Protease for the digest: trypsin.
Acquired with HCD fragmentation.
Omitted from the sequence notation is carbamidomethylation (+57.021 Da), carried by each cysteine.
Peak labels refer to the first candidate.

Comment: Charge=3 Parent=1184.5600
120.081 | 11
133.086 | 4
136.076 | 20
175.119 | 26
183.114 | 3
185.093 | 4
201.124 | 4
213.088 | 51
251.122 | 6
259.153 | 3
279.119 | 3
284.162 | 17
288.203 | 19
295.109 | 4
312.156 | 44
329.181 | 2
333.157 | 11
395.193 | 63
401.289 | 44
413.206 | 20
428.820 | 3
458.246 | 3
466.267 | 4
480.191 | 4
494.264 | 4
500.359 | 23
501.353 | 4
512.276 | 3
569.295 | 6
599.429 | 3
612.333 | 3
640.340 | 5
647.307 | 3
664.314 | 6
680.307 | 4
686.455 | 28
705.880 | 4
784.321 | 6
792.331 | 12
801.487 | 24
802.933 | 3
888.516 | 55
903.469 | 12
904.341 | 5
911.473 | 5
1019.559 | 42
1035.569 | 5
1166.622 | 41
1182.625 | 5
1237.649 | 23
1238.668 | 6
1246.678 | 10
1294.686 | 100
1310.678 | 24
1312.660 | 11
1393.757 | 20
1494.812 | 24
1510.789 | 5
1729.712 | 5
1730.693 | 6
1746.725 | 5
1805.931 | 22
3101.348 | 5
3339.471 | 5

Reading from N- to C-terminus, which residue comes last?
R = arginine.

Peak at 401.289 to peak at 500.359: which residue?
Peak-to-peak difference 99.070; matches valine (V), residue mass 99.068.

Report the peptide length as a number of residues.
Residue count: 34.

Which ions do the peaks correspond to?
imm F at 120.081; imm Y at 136.076; y1 at 175.119; int SI-H2O at 183.114; int PD-CO at 185.093; int SI at 201.124; int PD at 213.088; int FM-CO at 251.122; int FM at 279.119; y2 at 288.203; b2 at 295.109; int PDV at 312.156; int QSI at 329.181; int FGQ at 333.157; y3 at 401.289; int PDVT at 413.206; b4 at 480.191; y4 at 500.359; int PDVTV at 512.276; int PDVTVG at 569.295; y5 at 599.429; b6 at 680.307; y6 at 686.455; y7 at 801.487; y8 at 888.516; y17++ at 903.469; y9 at 1019.559; y10 at 1166.622; y11 at 1237.649; y12 at 1294.686; y13 at 1393.757; y14 at 1494.812; b17-NH3 at 1729.712; b17 at 1746.725; y17 at 1805.931

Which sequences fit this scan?
1) M(+15.99)FGQSISGGIDMDGNGYPDVTVGAFMSDSVVLLR: highly likely

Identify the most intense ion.
The ion y12 accounts for m/z 1294.686: the last 12 residues (GAFMSDSVVLLR), charge 1+.

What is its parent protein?
Integrin alpha-9 (ITGA9, Q13797), residues 425 to 458.

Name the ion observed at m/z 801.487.
m/z 801.487 is assigned as y7, that is, the last 7 residues (DSVVLLR), charge 1+.